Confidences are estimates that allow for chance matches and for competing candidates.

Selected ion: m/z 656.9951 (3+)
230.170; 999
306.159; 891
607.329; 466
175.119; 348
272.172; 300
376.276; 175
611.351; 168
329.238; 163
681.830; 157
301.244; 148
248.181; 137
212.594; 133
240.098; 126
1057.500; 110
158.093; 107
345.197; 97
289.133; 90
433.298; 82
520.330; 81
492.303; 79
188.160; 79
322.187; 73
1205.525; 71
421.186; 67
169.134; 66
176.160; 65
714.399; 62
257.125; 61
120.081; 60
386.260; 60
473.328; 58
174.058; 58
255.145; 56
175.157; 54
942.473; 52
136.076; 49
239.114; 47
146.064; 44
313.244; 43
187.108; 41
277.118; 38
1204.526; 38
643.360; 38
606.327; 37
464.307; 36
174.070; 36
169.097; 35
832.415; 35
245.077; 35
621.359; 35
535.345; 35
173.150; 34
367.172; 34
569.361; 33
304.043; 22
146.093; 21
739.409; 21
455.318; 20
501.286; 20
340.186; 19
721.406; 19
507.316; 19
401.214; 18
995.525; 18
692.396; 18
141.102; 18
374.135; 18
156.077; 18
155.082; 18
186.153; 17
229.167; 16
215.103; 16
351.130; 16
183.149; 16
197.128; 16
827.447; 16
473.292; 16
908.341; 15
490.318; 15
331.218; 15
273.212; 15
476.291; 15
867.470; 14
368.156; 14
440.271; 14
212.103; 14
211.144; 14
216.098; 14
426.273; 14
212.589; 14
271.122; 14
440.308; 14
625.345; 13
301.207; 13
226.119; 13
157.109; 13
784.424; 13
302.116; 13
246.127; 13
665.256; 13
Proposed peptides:
1. [TMT6plex]-VYDPK[TMT6plex]NEEDDMR, 0.99
Precursor mass error: -1.5 ppm
Matched intensity: 52%
Bonds covered: 8 of 11
Organism: Mus musculus
Observed mass: 1967.963 Da
Order not shown by the fragments: P4-K5, N6-E7, E8-D9
Annotated peaks: 175.119 y1, 306.159 y2, 421.186 y3, 665.256 y5, 908.341 y7, 681.830 y9++, 329.238 b1, 492.303 b2, 607.329 b3, 832.415 b10++, 157.109 y1-H2O, 158.093 y1-NH3, 289.133 y2-NH3, 301.244 a1, 464.307 a2, 569.361 internal PK[TMT6plex]N, 827.447 internal PK[TMT6plex]NEE, 942.473 internal PK[TMT6plex]NEED, 136.076 Y immonium, 230.170 tag ion

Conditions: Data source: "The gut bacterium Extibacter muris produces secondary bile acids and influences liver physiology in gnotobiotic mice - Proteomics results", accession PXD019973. Species of origin: Mus musculus. Mice were colonized from birth with the minimal microbiota Oligo-MM with or without Extibacter muris and fed a low-fat or high-fat diet for eight weeks. Liver proteomes were measured by TMT-labelled untargeted proteomics to assess the effect of E. muris colonization. The sample: material: liver. The digest was prepared with trypsin. Instrument used: Q Exactive HF.